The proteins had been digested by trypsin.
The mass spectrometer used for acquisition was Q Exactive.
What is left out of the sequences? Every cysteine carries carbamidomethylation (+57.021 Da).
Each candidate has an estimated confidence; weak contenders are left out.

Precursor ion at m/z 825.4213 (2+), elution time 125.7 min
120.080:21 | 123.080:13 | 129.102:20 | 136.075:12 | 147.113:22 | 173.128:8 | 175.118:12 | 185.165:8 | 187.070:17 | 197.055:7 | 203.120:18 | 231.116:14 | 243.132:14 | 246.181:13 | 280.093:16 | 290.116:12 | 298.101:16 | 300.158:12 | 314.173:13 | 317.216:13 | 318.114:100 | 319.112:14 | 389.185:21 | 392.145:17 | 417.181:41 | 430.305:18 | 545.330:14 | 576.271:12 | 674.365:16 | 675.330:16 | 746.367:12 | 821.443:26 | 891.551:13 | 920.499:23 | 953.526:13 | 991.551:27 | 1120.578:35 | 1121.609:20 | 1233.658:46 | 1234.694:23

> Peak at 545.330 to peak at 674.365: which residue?
Delta = 129.035; match: glutamate (E) (residue mass 129.043).

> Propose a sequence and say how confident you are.
* ADMVIEAVFEDLAVK - 0.99

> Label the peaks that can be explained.
120.08  imm F
129.10  y1-H2O
147.11  y1
187.07  b2
203.12  int(MV-CO)
231.12  int(MV)
243.13  int(IE)
246.18  y2
290.12  a3
300.16  int(EAV)
314.17  int(IEA)
317.22  y3
318.11  b3
389.19  a4
392.15  int(FED)
417.18  b4
430.31  y4
545.33  y5
674.37  y6
821.44  y7
920.50  y8
991.55  y9
1120.58  y10
1233.66  y11

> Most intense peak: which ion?
It is b3 at m/z 318.114: the first 3 residues (ADM), charge 1+.